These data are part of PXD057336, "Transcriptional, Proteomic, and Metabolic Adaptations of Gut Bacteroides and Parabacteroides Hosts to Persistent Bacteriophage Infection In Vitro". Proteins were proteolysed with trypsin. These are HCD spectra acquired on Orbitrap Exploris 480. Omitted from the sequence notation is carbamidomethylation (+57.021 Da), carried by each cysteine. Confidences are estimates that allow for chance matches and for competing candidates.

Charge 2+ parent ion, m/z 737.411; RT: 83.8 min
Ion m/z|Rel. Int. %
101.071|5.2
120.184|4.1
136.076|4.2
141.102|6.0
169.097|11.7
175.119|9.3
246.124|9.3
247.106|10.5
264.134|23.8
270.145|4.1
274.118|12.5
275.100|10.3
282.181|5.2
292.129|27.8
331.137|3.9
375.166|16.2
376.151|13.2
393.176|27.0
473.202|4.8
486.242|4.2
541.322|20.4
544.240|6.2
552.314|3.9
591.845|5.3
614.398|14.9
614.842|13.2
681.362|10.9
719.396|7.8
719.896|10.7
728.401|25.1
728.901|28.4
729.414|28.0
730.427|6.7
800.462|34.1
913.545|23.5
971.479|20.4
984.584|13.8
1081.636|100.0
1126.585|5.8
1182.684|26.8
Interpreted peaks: 1081.636 = y(10); 800.462 = y(7); 728.901 = precursor-H2O++ M+1; 292.129 = b(2); 393.176 = b(3); 1182.684 = y(11); 728.401 = precursor-H2O++; 264.134 = a(2); 913.545 = y(8); 541.322 = y(10)++; 375.166 = b(3)-H2O; 614.398 = y(5); 984.584 = y(9); 376.151 = b(3)-NH3; 274.118 = b(2)-H2O; 169.097 = internal-PA; 275.100 = b(2)-NH3; 175.119 = y(1); 544.240 = b(5)-NH3; 141.102 = internal-PA-CO; 591.845 = y(11)++; 101.071 = a(1); 282.181 = internal-PAL; 473.202 = b(4)-NH3; 136.076 = Imm-Y; 270.145 = internal-TPA
Peptide call: QYTPALADLNIVR
Confidence: strong
Molecular formula: C66H108N18O20
Calculated mass: 1472.7987 Da
Share of listed intensity explained: 77%
Bonds covered: 7 of 12
Neutral mass: 1472.807 Da
Residues whose order the peaks leave open: Q1-Y2, A7-D8, L9-V12